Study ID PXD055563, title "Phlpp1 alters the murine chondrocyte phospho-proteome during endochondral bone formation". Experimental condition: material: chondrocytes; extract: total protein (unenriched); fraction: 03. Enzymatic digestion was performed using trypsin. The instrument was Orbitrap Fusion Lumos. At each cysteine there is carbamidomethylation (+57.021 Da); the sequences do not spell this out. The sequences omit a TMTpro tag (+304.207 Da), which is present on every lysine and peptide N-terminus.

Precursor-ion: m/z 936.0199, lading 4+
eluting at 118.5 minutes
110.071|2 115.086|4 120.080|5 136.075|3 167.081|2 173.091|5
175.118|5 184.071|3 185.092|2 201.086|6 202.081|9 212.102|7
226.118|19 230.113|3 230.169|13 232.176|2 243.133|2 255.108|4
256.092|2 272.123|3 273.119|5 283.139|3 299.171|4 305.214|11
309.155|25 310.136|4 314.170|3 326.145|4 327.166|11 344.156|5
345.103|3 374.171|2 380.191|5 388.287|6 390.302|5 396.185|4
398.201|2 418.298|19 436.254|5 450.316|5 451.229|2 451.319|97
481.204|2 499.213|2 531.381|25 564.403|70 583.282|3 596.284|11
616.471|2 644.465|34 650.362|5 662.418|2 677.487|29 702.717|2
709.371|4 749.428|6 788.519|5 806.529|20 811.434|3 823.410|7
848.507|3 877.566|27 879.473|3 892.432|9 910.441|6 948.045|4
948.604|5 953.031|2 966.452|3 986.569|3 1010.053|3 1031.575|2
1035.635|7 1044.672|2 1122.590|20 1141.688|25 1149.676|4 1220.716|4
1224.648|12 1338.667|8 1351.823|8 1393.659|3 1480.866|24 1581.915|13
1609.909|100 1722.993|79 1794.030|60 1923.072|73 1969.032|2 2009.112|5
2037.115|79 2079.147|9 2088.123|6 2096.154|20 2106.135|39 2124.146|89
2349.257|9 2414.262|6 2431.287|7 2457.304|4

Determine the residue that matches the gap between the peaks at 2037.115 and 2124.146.
Delta = 87.031; match: serine (S) (residue mass 87.032).

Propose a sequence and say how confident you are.
LLIPERDPLEEIAENSPQTAANSAAELLK
Reliability: 0.99

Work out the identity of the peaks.
167.081  internal SP-18
173.091  internal TA
184.071  internal NS-18
185.092  internal SP
201.086  internal AE
202.081  internal NS
212.102  internal QT-18
226.118  internal PQ
230.113  internal QT
243.133  internal LE
255.108  internal ANS-18
272.123  internal AAE
273.119  internal ANS
305.214  cleaved tag
309.155  internal PQT-18
314.170  internal EIA
327.166  internal PQT
344.156  internal AANS
390.302  a1
398.201  internal PQTA
418.298  b1
451.319  y1
531.381  b2
564.403  y2
583.282  internal PQTAAN
616.471  a3
644.465  b3
677.487  y3
788.519  y4-18
806.529  y4
877.566  y5
948.604  y6
953.031  b14-18^2
1035.635  y7
1122.590  y19-17^2
1141.688  b7
1149.676  y8
1220.716  y9
1351.823  b9
1480.866  b10
1581.915  a11
1609.909  b11
1722.993  b12
1794.030  b13
1923.072  b14
2009.112  a15
2037.115  b15
2096.154  a16
2106.135  b16-18
2124.146  b16
2349.257  b18

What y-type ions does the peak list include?
y1, y2, y3, y4, y5, y6, y7, y8 and y9.

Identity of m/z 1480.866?
What appears at m/z 1480.866 is b10, namely the first 10 residues (LLIPERDPLE), charge 1+.